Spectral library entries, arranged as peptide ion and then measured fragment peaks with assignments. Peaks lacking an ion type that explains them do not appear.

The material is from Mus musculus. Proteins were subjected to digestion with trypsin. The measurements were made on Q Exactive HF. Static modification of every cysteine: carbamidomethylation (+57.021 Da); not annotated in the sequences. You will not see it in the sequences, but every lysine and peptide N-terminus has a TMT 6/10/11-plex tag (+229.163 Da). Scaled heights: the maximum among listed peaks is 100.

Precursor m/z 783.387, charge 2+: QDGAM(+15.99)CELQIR
101.071 13 immonium Q
102.056 8 immonium E
112.088 6 immonium R-NH3
133.043 9 immonium C(cam)
158.093 20 y_1-NH3
175.119 51 y_1
230.171 85 cleaved tag
271.177 11 y_2-NH3
288.204 9 y_2
330.234 22 a_1
358.229 30 b_1
399.237 6 y_3-NH3
403.165 5 internal-CEL
416.262 6 y_3
445.260 11 a_2
473.257 57 b_2
529.347 28 y_4
530.279 14 b_3
531.225 2 internal-CELQ
573.320 16 a_4
601.316 35 b_4
658.390 18 y_5
684.353 26 b_5-CH4SO
748.357 7 b_5
751.387 100 parent-CH4SO++
818.419 13 y_6
844.384 13 b_6-CH4SO
901.459 9 y_7-CH4SO
972.493 4 y_8-CH4SO
973.423 37 b_7-CH4SO
1029.517 77 y_9-CH4SO
1037.422 6 b_7
1086.512 15 b_8-CH4SO
1144.545 25 y_10-CH4SO
1214.568 10 b_9-CH4SO
Est. probability: 99%